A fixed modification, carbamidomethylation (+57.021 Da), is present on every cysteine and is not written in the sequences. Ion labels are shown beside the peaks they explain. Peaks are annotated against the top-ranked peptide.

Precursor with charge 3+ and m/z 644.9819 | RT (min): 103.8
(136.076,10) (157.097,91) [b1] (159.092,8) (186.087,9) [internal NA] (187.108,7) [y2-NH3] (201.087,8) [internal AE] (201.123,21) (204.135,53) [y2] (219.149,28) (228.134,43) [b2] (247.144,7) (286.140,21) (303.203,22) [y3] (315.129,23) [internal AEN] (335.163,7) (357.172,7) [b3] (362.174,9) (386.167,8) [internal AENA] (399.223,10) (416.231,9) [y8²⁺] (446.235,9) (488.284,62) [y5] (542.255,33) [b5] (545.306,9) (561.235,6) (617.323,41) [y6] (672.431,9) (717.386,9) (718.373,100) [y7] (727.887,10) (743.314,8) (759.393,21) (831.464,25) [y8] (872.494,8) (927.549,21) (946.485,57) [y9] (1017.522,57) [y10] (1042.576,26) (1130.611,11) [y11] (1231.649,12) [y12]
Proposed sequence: [Carbamyl]-LAENACTLADLTEGQVGK
Match confidence: 0.99
PTMs: carbamylation on the N-terminus; Chemical formula: C79H133N23O31S; Monoisotopic mass: 1931.9259 Da; Source protein: DNA-directed RNA polymerase III subunit RPC4 (POLR3D, P05423); Species: Homo sapiens; Residues the ladder does not order: N4-A5, G14-Q15, G17-K18

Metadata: Sample origin: Homo sapiens. Experimental condition: strain: U2OS; treatment: untreated; time: 0 h; extract: His10-SUMO-2 conjugate purification (denaturing). Proteins were digested with trypsin. The fragments were produced by HCD.